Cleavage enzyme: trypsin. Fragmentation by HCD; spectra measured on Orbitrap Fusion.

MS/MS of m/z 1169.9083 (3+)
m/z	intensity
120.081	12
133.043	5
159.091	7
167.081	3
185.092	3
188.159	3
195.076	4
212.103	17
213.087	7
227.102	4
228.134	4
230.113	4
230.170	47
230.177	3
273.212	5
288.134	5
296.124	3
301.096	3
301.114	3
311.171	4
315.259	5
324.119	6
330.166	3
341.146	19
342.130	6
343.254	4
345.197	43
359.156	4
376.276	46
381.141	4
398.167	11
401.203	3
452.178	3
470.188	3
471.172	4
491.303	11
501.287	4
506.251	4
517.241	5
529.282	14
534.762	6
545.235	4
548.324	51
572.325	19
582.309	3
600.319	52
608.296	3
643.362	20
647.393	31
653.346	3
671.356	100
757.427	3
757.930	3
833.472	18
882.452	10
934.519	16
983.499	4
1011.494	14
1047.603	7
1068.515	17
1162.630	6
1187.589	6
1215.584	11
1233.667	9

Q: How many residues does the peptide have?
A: 30 residues.

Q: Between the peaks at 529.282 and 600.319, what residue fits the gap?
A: Here the gap is 71.037, a match for alanine (A) with its residue mass of 71.037.

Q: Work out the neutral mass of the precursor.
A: Neutral mass = 3 × (m/z − 1.00728) = 3506.703 Da.

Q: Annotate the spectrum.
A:
120.08 → imm. F
133.04 → imm. C(cam)
159.09 → imm. W
167.08 → int. PS-H2O
185.09 → int. PS
212.10 → int. PN
228.13 → int. VQ
230.11 → int. QT
230.17 → tag ion
288.13 → int. TW
301.11 → int. NEG
330.17 → int. DLT
341.15 → int. PNE
345.20 → b1
359.16 → int. QTE
376.28 → y1
398.17 → int. PNEG
401.20 → int. ADLT
491.30 → y2
501.29 → a3
529.28 → b3
545.24 → int. PNEGF
548.32 → y3
572.33 → a4
582.31 → b4-H2O
600.32 → b4
643.36 → a5
647.39 → y4
653.35 → b5-H2O
671.36 → b5
833.47 → y5
882.45 → b7
934.52 → y6
983.50 → a8
1011.49 → b8
1047.60 → y7
1068.52 → b9
1162.63 → y8
1187.59 → a10
1215.58 → b10
1233.67 → y9

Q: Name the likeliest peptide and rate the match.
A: (tmt)-DPSAAPNEGFC(cam)SAGVQTEAGVADLTWVGDK(tmt)
Certainty: very high, 99%
Also possible: none